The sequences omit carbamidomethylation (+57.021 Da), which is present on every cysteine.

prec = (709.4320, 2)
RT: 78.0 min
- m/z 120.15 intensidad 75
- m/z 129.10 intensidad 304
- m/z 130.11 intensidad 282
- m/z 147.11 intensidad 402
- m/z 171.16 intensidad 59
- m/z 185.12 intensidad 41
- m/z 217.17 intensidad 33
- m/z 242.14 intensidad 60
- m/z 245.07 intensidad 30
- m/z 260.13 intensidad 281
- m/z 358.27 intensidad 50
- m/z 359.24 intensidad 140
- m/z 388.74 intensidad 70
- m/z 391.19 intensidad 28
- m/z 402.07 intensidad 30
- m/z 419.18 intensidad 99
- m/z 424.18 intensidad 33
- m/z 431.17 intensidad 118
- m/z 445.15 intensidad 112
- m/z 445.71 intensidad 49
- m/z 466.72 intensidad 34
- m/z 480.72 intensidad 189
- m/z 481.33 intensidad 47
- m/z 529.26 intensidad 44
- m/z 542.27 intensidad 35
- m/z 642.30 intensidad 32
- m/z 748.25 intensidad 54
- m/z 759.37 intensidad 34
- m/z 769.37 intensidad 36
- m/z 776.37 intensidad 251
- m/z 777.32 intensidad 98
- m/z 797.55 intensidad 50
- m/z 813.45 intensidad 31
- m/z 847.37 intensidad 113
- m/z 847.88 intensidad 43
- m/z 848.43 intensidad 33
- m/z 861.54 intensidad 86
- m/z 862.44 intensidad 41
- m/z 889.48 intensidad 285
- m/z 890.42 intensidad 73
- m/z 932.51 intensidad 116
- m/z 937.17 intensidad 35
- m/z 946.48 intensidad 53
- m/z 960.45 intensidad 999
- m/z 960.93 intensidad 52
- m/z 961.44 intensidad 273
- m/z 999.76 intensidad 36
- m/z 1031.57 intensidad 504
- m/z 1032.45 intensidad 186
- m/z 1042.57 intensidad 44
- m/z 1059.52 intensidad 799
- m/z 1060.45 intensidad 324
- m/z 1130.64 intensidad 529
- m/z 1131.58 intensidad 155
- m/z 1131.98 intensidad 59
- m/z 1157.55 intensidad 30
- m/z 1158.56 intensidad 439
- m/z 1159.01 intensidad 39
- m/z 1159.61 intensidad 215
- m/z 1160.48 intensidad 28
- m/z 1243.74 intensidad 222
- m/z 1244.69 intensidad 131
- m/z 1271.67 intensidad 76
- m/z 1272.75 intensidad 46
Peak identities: {"y1": 147.11, "y2": 260.13, "y3": 359.24, "y5": 529.26, "y6": 642.30, "y9": 999.76, "b3": 419.18, "b6": 776.37, "b7": 889.48, "b7²⁺": 445.15, "b8": 960.45, "b8²⁺": 480.72, "b9": 1059.52, "b10": 1158.56, "b11": 1271.67, "y1-H2O": 129.10, "y2-H2O": 242.14, "b2-H2O": 245.07, "b3-NH3": 402.07, "b6-NH3": 759.37, "b9-NH3": 1042.57, "a3": 391.19, "a7": 861.54, "a8": 932.51, "a9": 1031.57, "a10": 1130.64, "a11": 1243.74, "b6+i": 777.32, "b7+i": 890.42, "b9+i": 1060.45, "b11+i": 1272.75}
Suggested sequence: FDRPFLIAVVLK, firm, 99%
Modified residues: none
Formula: C70H112N16O15
Monoisotopic mass: 1416.8493 Da
Matched intensity: 72%
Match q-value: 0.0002
Observed mass: 1416.849 Da
Residues whose order the peaks leave open: F1-R3, P4-L6

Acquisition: enzyme=trypsin. Fragmentation method: HCD. Expect fragment mass errors of up to 0.5 m/z.